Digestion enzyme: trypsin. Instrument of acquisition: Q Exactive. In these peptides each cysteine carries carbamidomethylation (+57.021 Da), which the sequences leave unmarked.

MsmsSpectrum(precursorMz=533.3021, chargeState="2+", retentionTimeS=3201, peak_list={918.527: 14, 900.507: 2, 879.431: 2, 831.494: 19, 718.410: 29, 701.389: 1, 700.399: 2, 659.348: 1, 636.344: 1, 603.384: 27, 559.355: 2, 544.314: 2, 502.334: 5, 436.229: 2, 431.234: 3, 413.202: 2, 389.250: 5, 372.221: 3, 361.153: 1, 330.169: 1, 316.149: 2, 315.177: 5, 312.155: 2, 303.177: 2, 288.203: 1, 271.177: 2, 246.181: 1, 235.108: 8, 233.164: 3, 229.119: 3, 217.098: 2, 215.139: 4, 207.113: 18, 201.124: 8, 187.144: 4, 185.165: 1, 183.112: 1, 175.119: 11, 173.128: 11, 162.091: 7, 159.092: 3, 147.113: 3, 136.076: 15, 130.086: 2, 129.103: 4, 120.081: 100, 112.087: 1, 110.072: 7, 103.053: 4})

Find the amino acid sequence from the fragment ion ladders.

The precursor at m/z 533.3021 with charge 2+ has a neutral mass of 1064.590 Da.

y ladder, read from the C-terminal end, beginning with water plus a proton (19.018):
y1 175.119: +156.101 = R
y2 288.203: +113.084 = L/I
y3 389.250: +101.047 = T
y4 502.334: +113.084 = L/I
y5 603.384: +101.050 = T
y6 718.410: +115.026 = D
y7 831.494: +113.084 = L/I
y8 918.527: +87.033 = S
Last y ion to MH+: 147.07 = F

The match is FSLDTLTIR (calculated mass 1064.587 Da). Caveat: nothing in these steps tells L from I.

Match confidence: 0.99
Marked peaks: 175.119 y1+ +R, 288.203 y2+ +I, 389.250 y3+ +T, 502.334 y4+ +L, 603.384 y5+ +T, 718.410 y6+ +D, 831.494 y7+ +L, 918.527 y8+ +S, 235.108 b2+ +FS, 271.177 y2-NH3+, 372.221 y3-NH3+, 700.399 y6-H2O+, 701.389 y6-NH3+, 217.098 b2-H2O+, 207.113 a2+, 187.144 int. TL-CO, 215.139 int. TL, 229.119 int. LD, 312.155 int. LDT-H2O, 316.149 int. SLD, 330.169 int. LDT, 112.087 imm(R-NH3), 120.081 imm(F)
Likely interfering peptide: VTCMILGYDIQAGR (3+, m/z 532.94): 201.124 b2+, 303.177 y3+, 361.153 b3+, 431.234 y4+, 659.348 y6+, 879.431 y8+